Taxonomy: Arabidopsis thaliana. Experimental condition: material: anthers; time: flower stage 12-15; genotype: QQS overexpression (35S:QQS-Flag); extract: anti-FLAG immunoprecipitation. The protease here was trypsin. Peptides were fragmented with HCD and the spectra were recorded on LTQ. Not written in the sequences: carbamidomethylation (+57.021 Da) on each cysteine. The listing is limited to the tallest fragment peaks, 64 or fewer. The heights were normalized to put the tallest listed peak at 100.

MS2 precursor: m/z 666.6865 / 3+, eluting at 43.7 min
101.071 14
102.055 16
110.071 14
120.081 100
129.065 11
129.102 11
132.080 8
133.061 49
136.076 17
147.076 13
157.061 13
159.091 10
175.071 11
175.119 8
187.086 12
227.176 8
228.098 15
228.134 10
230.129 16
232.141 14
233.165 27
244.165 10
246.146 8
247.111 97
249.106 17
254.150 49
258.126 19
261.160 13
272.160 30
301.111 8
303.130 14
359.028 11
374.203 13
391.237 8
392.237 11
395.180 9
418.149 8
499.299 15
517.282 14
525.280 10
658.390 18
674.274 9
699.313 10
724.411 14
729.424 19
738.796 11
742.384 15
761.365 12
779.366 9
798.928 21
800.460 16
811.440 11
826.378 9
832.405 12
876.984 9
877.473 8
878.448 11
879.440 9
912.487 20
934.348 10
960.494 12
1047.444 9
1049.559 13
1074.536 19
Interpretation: SSAGVLSAYLHTSPQPGLGR - confident
Chemical formula: C87H140N26O28; Monoisotopic mass: 1997.0330 Da; Explained intensity: 33%; Cleavages seen: 12 of 19; Residues whose order the peaks leave open: S7-L10, P14-Q15, P16-L18
Peaks accounted for: 101.071 immonium Q, 110.071 immonium H, 136.076 immonium Y, 147.076 a2+, 157.061 b2-H2O+, 175.071 b2+, 175.119 y1+, 228.098 b3-H2O+, 228.134 int AGV, 232.141 y2+, 254.150 int LSA-H2O, 272.160 int LSA, 303.130 b4+, 499.299 y5+, 525.280 y10++, 724.411 y7+, 742.384 y14++, 798.928 y15++, 811.440 y8+, 876.984 y17++, 912.487 y9+, 1049.559 y10+